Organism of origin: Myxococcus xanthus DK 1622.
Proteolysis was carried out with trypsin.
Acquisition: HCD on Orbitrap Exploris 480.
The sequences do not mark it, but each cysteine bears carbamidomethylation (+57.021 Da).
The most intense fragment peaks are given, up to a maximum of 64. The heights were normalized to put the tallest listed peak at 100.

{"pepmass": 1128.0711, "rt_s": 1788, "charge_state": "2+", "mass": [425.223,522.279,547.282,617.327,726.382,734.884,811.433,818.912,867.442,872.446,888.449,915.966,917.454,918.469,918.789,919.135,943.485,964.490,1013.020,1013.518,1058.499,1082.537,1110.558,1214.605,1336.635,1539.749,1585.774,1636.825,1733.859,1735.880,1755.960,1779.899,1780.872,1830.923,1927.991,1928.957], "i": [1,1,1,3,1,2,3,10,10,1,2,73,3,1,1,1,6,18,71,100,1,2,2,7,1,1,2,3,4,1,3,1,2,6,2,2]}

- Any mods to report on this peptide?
  The answer is no.

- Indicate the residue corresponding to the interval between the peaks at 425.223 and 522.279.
  The spacing of 97.056 matches proline (P), whose residue mass is 97.053.

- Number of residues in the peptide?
  Residues: 22.

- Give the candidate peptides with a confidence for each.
  #1 MVPPPPPPLDGVDAPVESVDAR [secure, 99%]

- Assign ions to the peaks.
  547.28 y5
872.45 y8
943.49 y9
1058.50 y10
1214.61 y12
1539.75 y15
1636.83 y16
818.91 y16^2
1733.86 y17
867.44 y17^2
1830.92 y18
915.97 y18^2
1927.99 y19
964.49 y19^2
1013.02 y20^2
425.22 b4
522.28 b5
617.33 internal PPPPLD
1013.52 y20^2 isotope

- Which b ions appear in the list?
  b4 and b5.

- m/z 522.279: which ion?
  m/z 522.279 is due to b5, that is, the first 5 residues (MVPPP), charge 1+.

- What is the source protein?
  Response regulator/GGDEF domain protein (MXAN_5340, Q1D1I3), residues 157 to 178.

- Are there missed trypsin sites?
  No missed cleavages.